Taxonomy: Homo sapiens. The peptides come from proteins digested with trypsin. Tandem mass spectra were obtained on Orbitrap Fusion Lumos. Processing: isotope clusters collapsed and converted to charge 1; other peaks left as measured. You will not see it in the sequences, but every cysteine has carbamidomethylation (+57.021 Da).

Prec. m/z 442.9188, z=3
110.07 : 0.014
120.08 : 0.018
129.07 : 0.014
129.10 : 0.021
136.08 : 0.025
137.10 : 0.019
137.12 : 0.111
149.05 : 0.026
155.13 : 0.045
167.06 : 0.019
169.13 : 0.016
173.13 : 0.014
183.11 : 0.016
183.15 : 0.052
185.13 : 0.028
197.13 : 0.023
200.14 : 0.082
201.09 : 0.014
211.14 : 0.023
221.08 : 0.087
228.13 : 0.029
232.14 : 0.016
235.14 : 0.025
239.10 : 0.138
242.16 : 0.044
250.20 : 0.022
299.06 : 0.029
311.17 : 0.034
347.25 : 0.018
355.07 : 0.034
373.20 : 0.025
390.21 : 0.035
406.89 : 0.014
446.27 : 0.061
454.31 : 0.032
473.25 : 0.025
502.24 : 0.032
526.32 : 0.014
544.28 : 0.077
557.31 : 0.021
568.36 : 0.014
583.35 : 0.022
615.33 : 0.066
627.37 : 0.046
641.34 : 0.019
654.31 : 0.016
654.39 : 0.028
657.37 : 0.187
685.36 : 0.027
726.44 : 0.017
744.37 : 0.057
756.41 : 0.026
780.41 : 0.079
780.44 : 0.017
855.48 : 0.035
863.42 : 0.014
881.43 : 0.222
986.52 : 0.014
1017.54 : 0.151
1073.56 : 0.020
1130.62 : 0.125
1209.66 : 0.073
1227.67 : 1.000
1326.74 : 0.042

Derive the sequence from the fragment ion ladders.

The precursor's neutral mass is 1325.735 Da, given m/z 442.9188 and charge 3+.

In the y series, reading runs from the C-terminus and begins at water plus a proton (19.018):
y1 155.13: +136.11 = K(+8.01)
y2 242.16: +87.03 = S
y3 373.20: +131.04 = M
y4 502.24: +129.04 = E
y5 615.33: +113.09 = L/I
y6 744.37: +129.04 = E
y7 881.43: +137.06 = H
y8 1017.54: +136.11 = K(+8.01)
y9 1130.62: +113.08 = L/I
y10 1227.67: +97.05 = P
Subtracting the last y ion from MH+: 99.07 = V

The matched sequence, VPLK(+8)HELEMSK(+8), has a theoretical mass of 1325.735 Da. The ladders do not distinguish L from I.

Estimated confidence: very strong
Interpreted peaks: 1227.67 [y10], 881.43 [y7], 1017.54 [y8], 1130.62 [y9], 137.12 [y1-H2O], 1209.66 [y10-H2O], 615.33 [y5], 744.37 [y6], 183.15 [int PL-CO], 155.13 [y1], 242.16 [y2], 1326.74 [prec], 502.24 [y4], 373.20 [y3], 197.13 [b2], 211.14 [int PL], 250.20 [int LK(+8)], 557.31 [y9-NH3^2+], 347.25 [int PLK(+8)], 726.44 [int PLK(+8)HEL], 169.13 [a2], 110.07 [imm(H)], 863.42 [y7-H2O]